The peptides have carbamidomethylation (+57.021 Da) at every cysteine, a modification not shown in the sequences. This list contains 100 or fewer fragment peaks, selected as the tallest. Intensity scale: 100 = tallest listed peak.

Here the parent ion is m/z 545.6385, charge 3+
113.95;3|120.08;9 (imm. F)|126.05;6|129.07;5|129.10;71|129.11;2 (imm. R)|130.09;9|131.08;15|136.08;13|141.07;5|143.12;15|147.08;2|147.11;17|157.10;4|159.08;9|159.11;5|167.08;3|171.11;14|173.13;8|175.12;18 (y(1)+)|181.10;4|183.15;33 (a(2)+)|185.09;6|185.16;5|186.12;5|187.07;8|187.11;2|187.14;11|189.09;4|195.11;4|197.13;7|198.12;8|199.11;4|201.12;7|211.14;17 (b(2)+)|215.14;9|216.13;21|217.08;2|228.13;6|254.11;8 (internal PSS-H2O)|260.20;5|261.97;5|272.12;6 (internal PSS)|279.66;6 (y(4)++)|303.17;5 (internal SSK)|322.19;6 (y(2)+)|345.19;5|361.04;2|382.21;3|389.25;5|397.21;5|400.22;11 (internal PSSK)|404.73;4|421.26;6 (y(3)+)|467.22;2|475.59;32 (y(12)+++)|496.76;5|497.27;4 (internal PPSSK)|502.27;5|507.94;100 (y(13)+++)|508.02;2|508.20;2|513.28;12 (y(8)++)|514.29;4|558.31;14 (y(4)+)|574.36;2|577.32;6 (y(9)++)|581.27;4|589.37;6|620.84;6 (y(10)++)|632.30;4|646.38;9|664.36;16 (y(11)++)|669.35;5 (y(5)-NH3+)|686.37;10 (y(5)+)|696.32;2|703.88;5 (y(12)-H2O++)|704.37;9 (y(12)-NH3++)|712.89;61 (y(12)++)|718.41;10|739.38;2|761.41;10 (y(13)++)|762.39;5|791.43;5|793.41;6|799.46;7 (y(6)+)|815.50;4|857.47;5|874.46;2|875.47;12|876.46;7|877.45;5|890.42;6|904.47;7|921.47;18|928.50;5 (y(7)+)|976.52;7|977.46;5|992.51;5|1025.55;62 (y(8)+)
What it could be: {"IPPSSKPEIQHVFR": "99%"}
Modified residues: none
Formula: C75H119N21O20
Calculated monoisotopic mass: 1633.8940 Da
Mass error: -0.2 ppm
Matched intensity: 49%
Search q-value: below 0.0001
From protein: Dolichyl-diphosphooligosaccharide--protein glycosyltransferase subunit 2 (TRIADDRAFT_64329, B3SAA0)
Position in protein: 518-531
Probable co-eluting peptide: VAGAM[Oxidation]VGELTK (2+, m/z 546.29): y(1)+ at 147.11, b(2)+ at 171.11, b(3)+ at 228.13, y(6)+ at 646.38, y(7)+ at 793.41, y(9)+ at 921.47, y(10)+ at 992.51

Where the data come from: The origin of the sample is Trichoplax sp. H2. Sample conditions: material: whole animals. Digest: trypsin. Fragment spectra were generated by HCD and measured on Q Exactive.